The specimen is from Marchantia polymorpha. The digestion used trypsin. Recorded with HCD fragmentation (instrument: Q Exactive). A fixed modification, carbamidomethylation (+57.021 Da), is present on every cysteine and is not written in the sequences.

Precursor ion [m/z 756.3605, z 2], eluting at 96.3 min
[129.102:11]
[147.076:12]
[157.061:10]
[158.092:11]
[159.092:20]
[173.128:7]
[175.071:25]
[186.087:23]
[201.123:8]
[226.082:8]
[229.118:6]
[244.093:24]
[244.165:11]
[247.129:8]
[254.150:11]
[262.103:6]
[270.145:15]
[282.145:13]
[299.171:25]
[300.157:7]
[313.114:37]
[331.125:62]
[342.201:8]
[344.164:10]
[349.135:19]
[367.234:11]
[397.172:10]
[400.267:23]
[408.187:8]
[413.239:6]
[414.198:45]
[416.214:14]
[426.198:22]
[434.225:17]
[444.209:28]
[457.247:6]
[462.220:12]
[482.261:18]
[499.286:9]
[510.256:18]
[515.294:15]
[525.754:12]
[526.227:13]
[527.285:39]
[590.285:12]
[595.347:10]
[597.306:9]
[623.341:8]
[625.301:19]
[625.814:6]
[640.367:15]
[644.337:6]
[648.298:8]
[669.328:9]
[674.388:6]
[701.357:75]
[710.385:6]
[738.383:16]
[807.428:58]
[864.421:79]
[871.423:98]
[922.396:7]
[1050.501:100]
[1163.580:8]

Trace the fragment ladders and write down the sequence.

At charge 2+, a precursor m/z of 756.3605 gives a neutral mass of 1510.706 Da.

We read the y series from the C-terminus, starting from water plus a proton (19.018):
y2 244.165: +225.147 = a gap, perhaps K + P
y3 400.267: +156.102 = R
y4 515.294: +115.027 = D
y5 644.337: +129.043 = E
y6 701.357: +57.020 = G
y7 864.421: +163.064 = Y
y8 1050.501: +186.080 = W
y9 1163.580: +113.079 = L/I
What is left from the last y ion to MH+: 348.13 = a gap (residues unknown)

b fragments, read from the N-terminus, starting with one proton (1.007):
b2 175.071: +174.064 = a gap consistent with S + S
b3 262.103: +87.032 = S
b4 349.135: +87.032 = S
b5 462.220: +113.085 = L/I
b6 648.298: +186.078 = W

So far the sequence reads (174.064 Da)SSLWYGEDR(225.147 Da), with masses in place of the unread parts. Any L could be I.

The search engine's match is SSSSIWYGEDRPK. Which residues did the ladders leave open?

- SS: calculated 174.064, observed 174.064
- PK: calculated 225.148, observed 225.147
Its calculated mass is 1510.705 Da, and the precursor gives 1510.706.

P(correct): 0.99
Peak identities:
y2 244.165
y3 400.267
y4 515.294
y5 644.337
y6 701.357
y7 864.421
y8 1050.501
y8 2+ 525.754
y9 1163.580
y10 2+ 625.814
y11 2+ 669.328
b2 175.071
b3 262.103
b4 349.135
b5 462.220
b6 648.298
y1-H2O 129.102
b2-H2O 157.061
b3-H2O 244.093
b4-H2O 331.125
b5-H2O 444.209
a2 147.076
a5 434.225
int SI-CO 173.128
int SI 201.123
immonium W 159.092